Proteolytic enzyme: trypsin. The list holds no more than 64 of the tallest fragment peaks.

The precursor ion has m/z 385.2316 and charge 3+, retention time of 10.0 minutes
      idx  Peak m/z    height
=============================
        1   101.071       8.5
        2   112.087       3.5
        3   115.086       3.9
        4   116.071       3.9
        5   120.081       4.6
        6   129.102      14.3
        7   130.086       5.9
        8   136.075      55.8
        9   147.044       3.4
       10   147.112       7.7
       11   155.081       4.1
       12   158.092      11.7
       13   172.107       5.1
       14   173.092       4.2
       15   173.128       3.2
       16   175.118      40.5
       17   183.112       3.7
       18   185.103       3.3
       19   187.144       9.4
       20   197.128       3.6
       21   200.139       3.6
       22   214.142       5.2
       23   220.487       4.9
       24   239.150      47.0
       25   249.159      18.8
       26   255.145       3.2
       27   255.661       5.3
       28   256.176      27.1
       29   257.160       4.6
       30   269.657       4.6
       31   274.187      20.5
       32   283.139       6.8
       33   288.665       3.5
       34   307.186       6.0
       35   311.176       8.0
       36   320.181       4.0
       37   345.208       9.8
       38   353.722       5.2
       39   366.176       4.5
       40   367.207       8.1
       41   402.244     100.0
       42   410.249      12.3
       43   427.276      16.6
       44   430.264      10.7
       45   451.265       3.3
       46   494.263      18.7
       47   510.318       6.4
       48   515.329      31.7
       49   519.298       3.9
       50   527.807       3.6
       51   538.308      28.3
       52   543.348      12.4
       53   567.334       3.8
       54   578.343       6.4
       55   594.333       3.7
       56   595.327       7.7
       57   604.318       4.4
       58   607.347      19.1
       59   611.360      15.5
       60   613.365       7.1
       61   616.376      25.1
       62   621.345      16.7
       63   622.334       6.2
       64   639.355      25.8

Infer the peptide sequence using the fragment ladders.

The precursor at m/z 385.2316, charge 3+, has a neutral mass of 1152.673 Da.

For the y series, read from the C-terminus and start from water plus a proton (19.018):
y1 175.118: +156.100 = R
y2 274.187: +99.069 = V
y3 402.244: +128.057 = Q
y4 515.329: +113.085 = L/I
y5 616.376: +101.047 = T
From the final y ion to the whole peptide (MH+): 537.30 = a gap (residues unknown)

b ladder, starting at 1.007 for a proton, read from the N-terminus:
b2 256.176: +255.169 = a gap consistent with R + V
b4 410.249: +154.073 = a gap consistent with G + P
b5 538.308: +128.059 = Q
b6 639.355: +101.047 = T

Result: [255.169 Da][154.073 Da]QTLQVR, incomplete where a mass is shown. L = Leu or Ile.

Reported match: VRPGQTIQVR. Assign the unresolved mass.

VR weighs 255.170, for the gap of 255.169.
PG weighs 154.074, for the gap of 154.073.
The whole peptide comes to 1152.673 Da, against 1152.673 measured.

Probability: 99%
Peak labels:
402.244 → y3
239.150 → b2-17
175.118 → y1
515.329 → y4
538.308 → b5
256.176 → b2
639.355 → b6
616.376 → y5
274.187 → y2
621.345 → b6-18
611.360 → a6
410.249 → b4
158.092 → y1-17
101.071 → Imm-Q
311.176 → b6-18^2
283.139 → PGQ internal
622.334 → b6-17
257.160 → y2-17
269.657 → b5^2
120.081 → b2-17^2
155.081 → PG internal
320.181 → b6^2
519.298 → y9-17^2
527.807 → y9^2
112.087 → Imm-R-17